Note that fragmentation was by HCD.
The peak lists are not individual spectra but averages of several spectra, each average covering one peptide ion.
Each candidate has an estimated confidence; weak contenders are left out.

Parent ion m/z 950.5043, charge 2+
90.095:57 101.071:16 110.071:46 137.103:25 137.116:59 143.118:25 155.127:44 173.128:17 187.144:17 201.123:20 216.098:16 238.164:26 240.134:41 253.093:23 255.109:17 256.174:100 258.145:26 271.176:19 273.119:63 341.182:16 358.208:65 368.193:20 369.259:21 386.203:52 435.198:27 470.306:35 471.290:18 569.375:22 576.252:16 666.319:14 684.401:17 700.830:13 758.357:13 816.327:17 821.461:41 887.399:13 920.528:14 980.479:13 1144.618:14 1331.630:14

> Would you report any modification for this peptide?
Yes, it carries a heavy SILAC label on K18.

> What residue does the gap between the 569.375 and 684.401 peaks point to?
gap=115.026; residue=aspartate (D); residue mass=115.027

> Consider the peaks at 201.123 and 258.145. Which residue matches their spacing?
The gap comes to 57.022. The residue that fits is glycine (G), residue mass 57.021.

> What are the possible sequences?
* ISGAGIQESHVHDVTITK(+8) (almost certain)

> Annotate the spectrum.
101.071 -> imm(Q) | 110.071 -> imm(H) | 137.116 -> y1-H2O | 155.127 -> y1 | 173.128 -> a2 | 201.123 -> b2 | 216.098 -> internal-SGA | 238.164 -> y2-H2O | 240.134 -> b3-H2O | 253.093 -> internal-HD | 256.174 -> y2 | 258.145 -> b3 | 273.119 -> internal-SGAG | 358.208 -> a5 | 368.193 -> b5-H2O | 369.259 -> y3 | 386.203 -> b5 | 470.306 -> y4 | 569.375 -> y5 | 666.319 -> b13++ | 684.401 -> y6 | 821.461 -> y7 | 920.528 -> y8 | 980.479 -> b10 | 1144.618 -> y10 | 1331.630 -> b13

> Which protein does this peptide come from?
Inosine-5'-monophosphate dehydrogenase (guaB, P0ADG7), residues 462 to 479.